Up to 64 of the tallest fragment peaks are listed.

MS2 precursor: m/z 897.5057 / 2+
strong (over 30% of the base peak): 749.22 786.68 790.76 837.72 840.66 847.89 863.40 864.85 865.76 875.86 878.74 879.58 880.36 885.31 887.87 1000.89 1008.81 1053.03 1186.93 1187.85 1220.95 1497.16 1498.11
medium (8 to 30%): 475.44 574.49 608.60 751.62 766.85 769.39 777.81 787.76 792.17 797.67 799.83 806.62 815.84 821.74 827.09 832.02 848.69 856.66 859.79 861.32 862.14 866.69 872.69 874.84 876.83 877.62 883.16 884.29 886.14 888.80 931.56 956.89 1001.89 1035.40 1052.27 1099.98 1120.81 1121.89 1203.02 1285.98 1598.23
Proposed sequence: VPTPNVSVVDLVVNVDK
Confidence: 0.99
Molecular formula: C80H136N20O26 | Observed mass: 1792.997 Da
Peaks accounted for: 475.44 [y4]; 574.49 [y5]; 608.60 [b6]; 749.22 [y14++]; 786.68 [y7]; 787.76 [y7 M+1]; 799.83 [y15++]; 1000.89 [y9]; 1001.89 [y9 M+1]; 1008.81 [b10]; 1099.98 [y10]; 1121.89 [b11]; 1186.93 [y11]; 1187.85 [y11 M+1]; 1220.95 [b12]; 1285.98 [y12]; 1497.16 [y14]; 1498.11 [y14 M+1]; 1598.23 [y15]

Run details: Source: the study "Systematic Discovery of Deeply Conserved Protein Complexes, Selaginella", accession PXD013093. organism=Selaginella moellendorffii. Recorded for this sample: run type: fraction series; material: green tissue; extract: native protein extract, size exclusion chromatography; fraction: SEC fraction 06. Proteins were subjected to digestion with trypsin. Tandem mass spectra were obtained on Orbitrap Fusion Lumos. Expect fragment mass errors of up to 0.5 m/z.